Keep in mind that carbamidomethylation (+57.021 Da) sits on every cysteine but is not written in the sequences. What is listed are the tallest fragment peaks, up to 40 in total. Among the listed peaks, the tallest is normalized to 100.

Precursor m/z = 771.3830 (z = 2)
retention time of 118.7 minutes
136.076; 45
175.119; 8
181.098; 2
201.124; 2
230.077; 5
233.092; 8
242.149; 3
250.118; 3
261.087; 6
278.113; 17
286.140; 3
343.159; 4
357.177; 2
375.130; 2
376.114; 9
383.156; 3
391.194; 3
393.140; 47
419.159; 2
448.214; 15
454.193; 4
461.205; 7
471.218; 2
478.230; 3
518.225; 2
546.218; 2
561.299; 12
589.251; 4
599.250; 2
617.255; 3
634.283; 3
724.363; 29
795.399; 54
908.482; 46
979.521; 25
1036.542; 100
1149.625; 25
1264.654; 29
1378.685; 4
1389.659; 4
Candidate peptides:
1. YNDLGALAYLGSER [99%]
Formula: C68H104N18O23
Monoisotopic mass: 1540.7522 Da
Share of listed intensity explained: 91%
Bonds covered: 12 of 13
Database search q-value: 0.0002
From protein: Rotenone-insensitive NADH-ubiquinone oxidoreductase, mitochondrial (NDI1, P32340)
Precursor neutral mass: 1540.751 Da
Residues the ladder does not order: S12-E13
Ions assigned:
136.076; 45 = Imm-Y
175.119; 8 = y1
181.098; 2 = n/a
201.124; 2 = n/a
230.077; 5 = ND internal
233.092; 8 = n/a
242.149; 3 = LGA internal
250.118; 3 = a2
261.087; 6 = b2-17
278.113; 17 = b2
286.140; 3 = DLG internal
343.159; 4 = NDL internal
357.177; 2 = DLGA internal
375.130; 2 = b3-18
376.114; 9 = b3-17
383.156; 3 = n/a
391.194; 3 = y3
393.140; 47 = b3
419.159; 2 = n/a
448.214; 15 = y4
454.193; 4 = n/a
461.205; 7 = n/a
471.218; 2 = n/a
478.230; 3 = n/a
518.225; 2 = n/a
546.218; 2 = b5-17
561.299; 12 = y5
589.251; 4 = n/a
599.250; 2 = n/a
617.255; 3 = b6-17
634.283; 3 = b6
724.363; 29 = y6
795.399; 54 = y7
908.482; 46 = y8
979.521; 25 = y9
1036.542; 100 = y10
1149.625; 25 = y11
1264.654; 29 = y12
1378.685; 4 = y13
1389.659; 4 = n/a

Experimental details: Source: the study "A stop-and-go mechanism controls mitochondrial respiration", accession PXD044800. Organism of origin: Saccharomyces cerevisiae. Conditions of this sample: material: mitochondria. Enzymatic digestion was performed using trypsin. Source instrument: Orbitrap Exploris 480.